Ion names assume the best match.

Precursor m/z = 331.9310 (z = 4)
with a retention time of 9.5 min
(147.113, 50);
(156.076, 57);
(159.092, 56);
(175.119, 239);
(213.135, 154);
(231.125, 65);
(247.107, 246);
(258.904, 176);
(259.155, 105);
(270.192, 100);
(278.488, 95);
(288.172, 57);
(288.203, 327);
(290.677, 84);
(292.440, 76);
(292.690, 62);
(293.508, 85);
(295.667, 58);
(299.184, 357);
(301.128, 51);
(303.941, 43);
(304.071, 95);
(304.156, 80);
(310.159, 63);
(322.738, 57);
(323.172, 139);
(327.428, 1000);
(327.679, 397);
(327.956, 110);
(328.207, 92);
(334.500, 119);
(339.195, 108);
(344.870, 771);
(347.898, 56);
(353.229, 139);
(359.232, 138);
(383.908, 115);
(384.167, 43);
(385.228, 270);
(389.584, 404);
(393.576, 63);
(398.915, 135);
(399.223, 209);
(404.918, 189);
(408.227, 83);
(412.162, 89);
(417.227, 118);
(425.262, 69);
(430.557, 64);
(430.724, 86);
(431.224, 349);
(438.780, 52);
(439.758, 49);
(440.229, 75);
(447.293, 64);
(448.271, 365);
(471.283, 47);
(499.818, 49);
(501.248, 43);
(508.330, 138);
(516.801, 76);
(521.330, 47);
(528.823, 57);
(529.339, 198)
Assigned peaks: {"p-H2O^4": 327.428, "y7^3": 344.870, "p-H2O^4 iso1": 327.679, "y6^2": 448.271, "y6^3": 299.184, "y2": 288.203, "y1": 175.119, "y8^3": 399.223, "y7^4": 258.904, "y3^2": 213.135, "y7^4 iso1": 259.155, "y2-H2O": 270.192, "b3-H2O": 412.162, "y7^2": 516.801, "y3": 425.262, "imm W": 159.092, "YH internal": 301.128, "y6-NH3^2": 439.758, "WRK internal": 471.283}
ID: EYHWRKHLR, very high
Elemental formula: C61H89N21O13; Error: +0.0 ppm; Backbone bonds with an ion: 6 of 8; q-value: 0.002; Source protein: RE1-silencing transcription factor (REST, Q13127); Location: 260-268; Species: Homo sapiens; Measured neutral mass: 1323.695 Da; Order taken from the database: W4-K6

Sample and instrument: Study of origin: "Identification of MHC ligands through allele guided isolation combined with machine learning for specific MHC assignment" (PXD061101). The sample under study is from Homo sapiens. The sample: strain: LP-1; material: cell line MHC class I immunopeptides; extract: 50% acetonitrile C18 elution. The peptides were analyzed without enzymatic digestion. How were the spectra acquired? On Q Exactive, using HCD.